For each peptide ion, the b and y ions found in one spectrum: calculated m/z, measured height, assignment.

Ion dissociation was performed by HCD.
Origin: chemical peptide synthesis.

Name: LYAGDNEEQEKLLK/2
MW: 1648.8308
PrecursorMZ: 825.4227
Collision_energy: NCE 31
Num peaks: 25
147.113 39 y1
260.197 31 y2
277.155 91 b2
348.192 13 b3
373.281 23 y3
501.376 17 y4
520.240 3 b5
565.806 11 y9++
623.320 9 y10++
630.419 9 y5
651.830 33 y11++
687.349 100 y12++
752.370 3 b13++
758.477 11 y6
768.881 49 y13++
887.520 21 y7
1016.562 13 y8
1130.605 23 y9
1149.469 4 b10
1245.632 13 y10
1277.564 6 b11
1302.654 41 y11
1373.691 60 y12
1390.649 11 b12
1503.733 4 b13

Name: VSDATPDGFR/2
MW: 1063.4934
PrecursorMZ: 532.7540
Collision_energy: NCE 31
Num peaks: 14
175.119 14 y1
187.108 28 b2
296.148 6 y5++
302.135 20 b3
346.672 3 y6++
373.172 11 b4
379.209 26 y3
474.219 13 b5
494.236 3 y4
591.289 100 y5
692.336 33 y6
763.373 29 y7
878.400 51 y8
965.432 40 y9

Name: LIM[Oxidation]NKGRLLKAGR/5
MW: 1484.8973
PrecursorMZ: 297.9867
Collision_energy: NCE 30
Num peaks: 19
152.092 3 y3++
175.119 31 y1
216.140 4 y4++
232.140 42 y2
272.682 1 y5++
290.859 4 y8+++
303.178 100 y3
333.558 3 y9+++
371.572 13 y10+++
407.275 3 y7++
415.239 9 b7++
420.584 17 y11+++
431.272 33 y4
435.785 81 y8++
471.781 1 b8++
499.833 55 y9++
544.357 7 y5
556.854 24 y10++
657.441 7 y6

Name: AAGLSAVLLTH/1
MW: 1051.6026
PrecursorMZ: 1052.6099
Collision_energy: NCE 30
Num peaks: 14
156.077 47 y1
257.124 58 y2
313.187 10 b4
370.208 48 y3
400.219 23 b5
471.256 45 b6
483.293 75 y4
570.325 100 b7
582.361 26 y5
653.398 22 y6
683.409 61 b8
796.493 16 b9
897.540 17 b10
910.536 8 y9

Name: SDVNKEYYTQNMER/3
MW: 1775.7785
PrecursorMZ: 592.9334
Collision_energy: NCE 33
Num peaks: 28
175.119 36 y1
203.066 39 b2
302.135 9 b3
304.162 18 y2
337.161 3 b6++
339.155 2 y5++
389.679 4 y6++
416.178 7 b4
418.693 2 b7++
435.202 31 y3
544.273 9 b5
549.245 100 y4
550.748 4 b9++
673.315 31 b6
677.304 74 y5
681.311 11 y10++
737.319 1 b12++
738.333 9 y11++
778.351 79 y6
787.867 6 y12++
836.378 45 b7
845.380 1 y13++
941.415 21 y7
999.442 10 b8
1100.490 2 b9
1104.478 18 y8
1233.521 13 y9
1361.615 2 y10